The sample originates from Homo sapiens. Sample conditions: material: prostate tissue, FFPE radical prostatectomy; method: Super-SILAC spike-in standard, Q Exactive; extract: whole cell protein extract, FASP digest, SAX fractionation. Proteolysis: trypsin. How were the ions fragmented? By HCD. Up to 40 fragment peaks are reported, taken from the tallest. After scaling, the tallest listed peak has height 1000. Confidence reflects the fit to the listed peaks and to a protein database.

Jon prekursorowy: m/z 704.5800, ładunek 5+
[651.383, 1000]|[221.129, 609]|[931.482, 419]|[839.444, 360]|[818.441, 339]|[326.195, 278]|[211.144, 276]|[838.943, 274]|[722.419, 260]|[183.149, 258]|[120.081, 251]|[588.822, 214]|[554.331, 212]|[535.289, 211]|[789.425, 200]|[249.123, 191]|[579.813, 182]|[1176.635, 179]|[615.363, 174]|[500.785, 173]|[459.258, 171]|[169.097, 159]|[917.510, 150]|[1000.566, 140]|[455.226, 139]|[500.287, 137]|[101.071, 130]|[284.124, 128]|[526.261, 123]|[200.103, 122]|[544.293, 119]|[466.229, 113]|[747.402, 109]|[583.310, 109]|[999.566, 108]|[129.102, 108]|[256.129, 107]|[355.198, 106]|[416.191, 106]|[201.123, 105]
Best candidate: LPPGVDPAAVTSALSPEGVLSIQ[+0.9840]AAPASAQAPPPAAAK [very low] / LPPGVDPAAVTSALSPEGVLSIQAAPASAQAPPPAAAK via the M+1 peak [very low]
Deamidation and a 13C precursor both add about 1 Da.
Peak assignments for the first candidate: {"101.071": "Q immonium", "129.102": "y_1-H2O+", "169.097": "int(PA)", "183.149": "a_2+", "200.103": "int(AQ)", "201.123": "y_2-NH3+", "211.144": "b_2+", "256.129": "int(PAS)", "284.124": "int(DPA)", "326.195": "y_7++", "455.226": "int(PASAQ)", "466.229": "int(PPGVD)", "526.261": "int(PASAQA)", "554.331": "y_6+", "579.813": "y_13-H2O++", "583.310": "int(PEGVLS)", "588.822": "y_13++", "651.383": "y_7+", "722.419": "y_8+", "747.402": "b_8+", "818.441": "b_9+", "917.510": "b_10+", "1176.635": "b_13+"}